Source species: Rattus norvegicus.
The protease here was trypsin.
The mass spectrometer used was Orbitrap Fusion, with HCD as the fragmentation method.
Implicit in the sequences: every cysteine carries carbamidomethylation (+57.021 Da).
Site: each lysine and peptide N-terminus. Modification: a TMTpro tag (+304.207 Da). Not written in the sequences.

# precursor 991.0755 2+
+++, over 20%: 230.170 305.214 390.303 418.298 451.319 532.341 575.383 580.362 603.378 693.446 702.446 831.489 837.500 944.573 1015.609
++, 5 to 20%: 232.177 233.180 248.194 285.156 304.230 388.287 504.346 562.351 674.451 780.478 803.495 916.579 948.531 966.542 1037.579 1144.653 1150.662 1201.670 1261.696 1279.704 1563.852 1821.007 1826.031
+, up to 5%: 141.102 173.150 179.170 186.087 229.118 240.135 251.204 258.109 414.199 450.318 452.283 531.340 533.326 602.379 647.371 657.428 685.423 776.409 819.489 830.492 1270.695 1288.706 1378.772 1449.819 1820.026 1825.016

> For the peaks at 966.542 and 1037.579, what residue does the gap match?
Observed difference: 71.037. Matching residue: alanine (A). Residue mass: 71.037.

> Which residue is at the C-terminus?
That is lysine (K).

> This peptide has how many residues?
Its length is 13 residues.

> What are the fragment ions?
b1 (418.298), b3 (603.378), b5 (831.489), b2 (532.341), y1 (451.319), b4 (702.446), whole tag (305.214), a1 (390.303), b6 (944.573), y5 (837.500), y2 (580.362), a3 (575.383), b7 (1015.609), y3 (693.446), y6 (966.542), y7 (1037.579), a4 (674.451), b8 (1144.653), y4 (780.478), y8 (1150.662), y9 (1279.704), y6-H2O (948.531), a2 (504.346), a5 (803.495), y2-H2O (562.351), NAV internal (285.156), y9-H2O (1261.696), a6 (916.579), b9 (1201.670), y12 (1563.852), b10-H2O (1270.695), b10 (1288.706), y10 (1378.772), y5-H2O (819.489), b4-NH3 (685.423), AEG internal (258.109), NAVE internal (414.199), VE internal (229.118), y11 (1449.819), NA internal (186.087)

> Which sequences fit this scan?
INAVELAEGSLEK
Confidence: very strong, 99%

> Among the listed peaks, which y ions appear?
y1, y2, y3, y4, y5, y6, y7, y8, y9, y10, y11 and y12.

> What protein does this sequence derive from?
T-complex 11 like 1 (Tcp11l1, A0A8I5ZPS2), residues 90 to 102.